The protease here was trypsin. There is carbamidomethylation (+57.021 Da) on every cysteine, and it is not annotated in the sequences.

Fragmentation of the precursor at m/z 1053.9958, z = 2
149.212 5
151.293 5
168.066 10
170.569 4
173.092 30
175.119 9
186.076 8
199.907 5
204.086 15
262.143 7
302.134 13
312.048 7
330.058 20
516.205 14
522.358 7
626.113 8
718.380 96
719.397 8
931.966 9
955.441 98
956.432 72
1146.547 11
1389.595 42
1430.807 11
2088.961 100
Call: EDRDANFIAQNDAGTTVNR - 0.90
Mods: none; Molecular formula: C85H135N29O34; Matched intensity: 29%; Cleavages seen: 5 of 18; Residues the ladder does not order: E1-D2, R3-D4, A5-I8, A9-D12, A13-N18
Assignments:
175.119,y1
516.205,b4
718.380,y7
931.966,y17++
1146.547,y11
1389.595,b12